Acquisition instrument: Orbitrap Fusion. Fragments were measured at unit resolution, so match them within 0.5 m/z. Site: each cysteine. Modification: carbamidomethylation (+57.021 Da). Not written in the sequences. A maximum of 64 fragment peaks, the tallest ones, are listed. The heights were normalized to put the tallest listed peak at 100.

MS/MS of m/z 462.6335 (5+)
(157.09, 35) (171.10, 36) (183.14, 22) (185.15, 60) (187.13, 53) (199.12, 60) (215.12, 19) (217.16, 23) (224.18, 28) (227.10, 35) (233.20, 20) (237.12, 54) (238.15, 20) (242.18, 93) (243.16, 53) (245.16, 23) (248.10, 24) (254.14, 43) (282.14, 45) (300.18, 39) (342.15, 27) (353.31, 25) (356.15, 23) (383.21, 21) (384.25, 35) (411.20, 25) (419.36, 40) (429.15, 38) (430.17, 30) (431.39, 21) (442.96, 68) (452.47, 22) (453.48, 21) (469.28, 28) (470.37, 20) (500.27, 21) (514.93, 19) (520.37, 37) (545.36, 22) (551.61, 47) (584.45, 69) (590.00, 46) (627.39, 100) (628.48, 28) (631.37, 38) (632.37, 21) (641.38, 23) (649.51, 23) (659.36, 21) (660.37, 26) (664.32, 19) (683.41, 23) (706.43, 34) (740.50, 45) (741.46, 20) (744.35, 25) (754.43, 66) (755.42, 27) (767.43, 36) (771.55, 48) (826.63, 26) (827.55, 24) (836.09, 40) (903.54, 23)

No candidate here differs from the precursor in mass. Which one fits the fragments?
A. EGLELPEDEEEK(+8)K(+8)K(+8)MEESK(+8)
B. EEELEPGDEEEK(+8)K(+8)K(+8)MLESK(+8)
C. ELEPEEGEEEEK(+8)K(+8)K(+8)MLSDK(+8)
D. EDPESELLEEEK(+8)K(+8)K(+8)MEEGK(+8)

Answer: A
b and y ions matched: 18 for A, 4 for B, 3 for C and 6 for D.

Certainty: firm
Labelled peaks: 242.18 (y2); 500.27 (y4); 631.37 (y5); 767.43 (y6); 903.54 (y7); 452.47 (y7^2); 520.37 (y8^2); 649.51 (y10^2); 771.55 (y12^2); 836.09 (y13^2); 590.00 (y14^3); 187.13 (b2); 300.18 (b3); 429.15 (b4); 224.18 (y2-H2O); 282.14 (b3-H2O); 411.20 (b4-H2O); 514.93 (y12^3 or b13^3); 632.37 (y5 isotope)